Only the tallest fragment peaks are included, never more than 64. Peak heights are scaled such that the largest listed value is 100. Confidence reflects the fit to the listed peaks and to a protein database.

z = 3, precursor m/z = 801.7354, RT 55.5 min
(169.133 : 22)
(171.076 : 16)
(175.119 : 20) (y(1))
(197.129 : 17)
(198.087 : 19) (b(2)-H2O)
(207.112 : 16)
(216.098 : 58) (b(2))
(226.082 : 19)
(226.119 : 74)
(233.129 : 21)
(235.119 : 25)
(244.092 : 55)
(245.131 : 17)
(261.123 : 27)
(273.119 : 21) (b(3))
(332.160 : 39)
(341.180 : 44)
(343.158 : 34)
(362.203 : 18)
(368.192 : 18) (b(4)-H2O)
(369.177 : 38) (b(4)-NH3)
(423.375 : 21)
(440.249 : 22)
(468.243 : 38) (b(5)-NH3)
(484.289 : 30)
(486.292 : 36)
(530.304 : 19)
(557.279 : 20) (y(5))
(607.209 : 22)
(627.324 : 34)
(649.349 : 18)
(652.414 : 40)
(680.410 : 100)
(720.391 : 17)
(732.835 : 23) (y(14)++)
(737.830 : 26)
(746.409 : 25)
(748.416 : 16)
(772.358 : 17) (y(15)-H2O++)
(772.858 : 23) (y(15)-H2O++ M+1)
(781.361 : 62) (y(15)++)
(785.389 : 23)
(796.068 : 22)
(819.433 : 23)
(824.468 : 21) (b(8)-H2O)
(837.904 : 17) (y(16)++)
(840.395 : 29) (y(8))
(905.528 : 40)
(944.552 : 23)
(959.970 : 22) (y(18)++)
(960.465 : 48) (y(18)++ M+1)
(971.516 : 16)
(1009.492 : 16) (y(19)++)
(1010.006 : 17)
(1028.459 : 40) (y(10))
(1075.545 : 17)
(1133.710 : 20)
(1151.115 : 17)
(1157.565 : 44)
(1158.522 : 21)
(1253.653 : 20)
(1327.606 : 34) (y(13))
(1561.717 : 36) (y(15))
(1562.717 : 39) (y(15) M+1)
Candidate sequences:
  QSGLVMLLPHGLEGMGPEHSSAR	99%
PTMs: none; Molecular formula: C102H167N31O32S2; Theoretical neutral mass: 2402.1835 Da; Precursor error: +0.4 ppm; Explained intensity: 36%; Bond coverage: 12 of 22; From protein: 2-oxoglutarate dehydrogenase complex component E1 (LOC103513217, A0A3Q0J1F0); Protein's organism: Diaphorina citri; Precursor neutral mass: 2402.184 Da; Stretches of unproven order: Q1-S2, M6-L7, G11-E13, G14-M15, G16-E18, H19-A22

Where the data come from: The sample was taken from Diaphorina citri. Proteins were cut into peptides with trypsin. The spectra were recorded on Q Exactive.